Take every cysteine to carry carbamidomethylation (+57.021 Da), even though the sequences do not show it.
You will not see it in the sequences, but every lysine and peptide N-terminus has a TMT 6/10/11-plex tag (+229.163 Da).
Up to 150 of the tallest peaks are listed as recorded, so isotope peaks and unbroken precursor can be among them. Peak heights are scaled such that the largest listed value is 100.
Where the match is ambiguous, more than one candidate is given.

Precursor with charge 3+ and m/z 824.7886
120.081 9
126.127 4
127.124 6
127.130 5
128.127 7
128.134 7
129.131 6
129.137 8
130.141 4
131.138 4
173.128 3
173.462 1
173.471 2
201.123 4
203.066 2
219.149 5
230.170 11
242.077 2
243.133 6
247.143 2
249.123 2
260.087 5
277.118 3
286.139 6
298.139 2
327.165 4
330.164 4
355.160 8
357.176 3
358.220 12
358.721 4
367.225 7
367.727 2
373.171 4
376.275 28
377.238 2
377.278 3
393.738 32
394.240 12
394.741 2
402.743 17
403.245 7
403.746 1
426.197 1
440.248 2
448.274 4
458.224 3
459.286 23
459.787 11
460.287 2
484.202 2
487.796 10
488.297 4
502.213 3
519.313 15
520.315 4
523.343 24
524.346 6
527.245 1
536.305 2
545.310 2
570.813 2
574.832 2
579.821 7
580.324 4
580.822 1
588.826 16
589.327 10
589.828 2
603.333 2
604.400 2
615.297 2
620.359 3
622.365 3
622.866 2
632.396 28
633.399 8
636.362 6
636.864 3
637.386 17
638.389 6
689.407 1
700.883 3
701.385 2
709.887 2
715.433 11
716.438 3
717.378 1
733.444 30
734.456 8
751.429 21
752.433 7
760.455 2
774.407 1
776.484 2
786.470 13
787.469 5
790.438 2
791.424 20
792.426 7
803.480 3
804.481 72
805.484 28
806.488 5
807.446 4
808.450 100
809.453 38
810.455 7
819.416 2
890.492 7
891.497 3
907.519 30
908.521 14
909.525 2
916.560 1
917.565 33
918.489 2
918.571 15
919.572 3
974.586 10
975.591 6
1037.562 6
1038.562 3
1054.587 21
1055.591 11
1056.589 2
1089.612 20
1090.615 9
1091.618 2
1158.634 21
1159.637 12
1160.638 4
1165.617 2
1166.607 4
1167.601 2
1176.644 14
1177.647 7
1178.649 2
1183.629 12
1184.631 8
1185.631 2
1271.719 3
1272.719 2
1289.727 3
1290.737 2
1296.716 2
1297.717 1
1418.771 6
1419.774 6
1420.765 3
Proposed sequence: FAAITALGDSLEFVGNNFK
Match probability: 0.99
Calculated monoisotopic mass: 2471.3466 Da; Error: -1.1 ppm; Matched intensity: 78%; Backbone bonds with an ion: 18 of 18; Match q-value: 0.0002; Observed mass: 2471.344 Da; Order taken from the database: none
Assigned peaks:
ion	m/z
y1	376.275
y2	523.343
y3	637.386
y4	751.429
y5	808.450
y6	907.519
y7	1054.587
y8	1183.629
y9	1296.716
b1	377.238
b2	448.274
b3	519.313
b4	632.396
b5	733.444
b6	804.481
b7	917.565
b8	974.586
b9	1089.612
b10	1176.644
b11	1289.727
b12	1418.771
y3-NH3	620.359
y5-NH3	791.424
y6-NH3	890.492
y7-NH3	1037.562
y8-H2O	1165.617
y8-NH3	1166.607
b5-H2O	715.433
b6-H2O	786.470
b10-H2O	1158.634
b11-H2O	1271.719
a4	604.400
a6	776.484
internal-SL-CO	173.128
internal-SL	201.123
internal-DS	203.066
internal-FV-CO	219.149
internal-GDS-H2O	242.077
internal-LE	243.133
internal-FV	247.143
internal-EF-CO	249.123
internal-GDS	260.087
internal-EF	277.118
internal-LGD	286.139
internal-SLE	330.164
internal-ALGD	357.176
internal-LGDS	373.171
imm F	120.081
intact tag	230.170
tag reporter	126.127
tag reporter	127.124
tag reporter	127.130
tag reporter	128.127
tag reporter	128.134
tag reporter	129.131
tag reporter	129.137
tag reporter	130.141
tag reporter	131.138
y1 isotope	377.278
b3 isotope	520.315
y2 isotope	524.346
b4 isotope	633.399
y3 isotope	638.389
b5-H2O isotope	716.438
y4 isotope	752.433
b6-H2O isotope	787.469
y5-NH3 isotope	792.426
b6 isotope	805.484
b6 2nd isotope	806.488
y5 isotope	809.453
y5 2nd isotope	810.455
y6-NH3 isotope	891.497
y6 isotope	908.521
y6 2nd isotope	909.525
b7 isotope	918.571
b7 2nd isotope	919.572
b8 isotope	975.591
y7-NH3 isotope	1038.562
y7 isotope	1055.591
y7 2nd isotope	1056.589
b9 isotope	1090.615
b9 2nd isotope	1091.618
b10-H2O isotope	1159.637
b10-H2O 2nd isotope	1160.638
y8-NH3 isotope	1167.601
b10 isotope	1177.647
b10 2nd isotope	1178.649
y8 isotope	1184.631
y8 2nd isotope	1185.631
b11-H2O isotope	1272.719
b11 isotope	1290.737
y9 isotope	1297.717
b12 isotope	1419.774
b12 2nd isotope	1420.765

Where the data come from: The sample originates from Thermochaetoides thermophila. The sample: strain: CGMCC 3.17990; material: mycelium; medium: CCM medium; time: 3 days growth; temperature: 30, 50 and 55 °C mixed in one TMT set; fraction: 3. The enzyme used for digestion was trypsin. Mass spectrometer Q Exactive Plus, fragmentation HCD.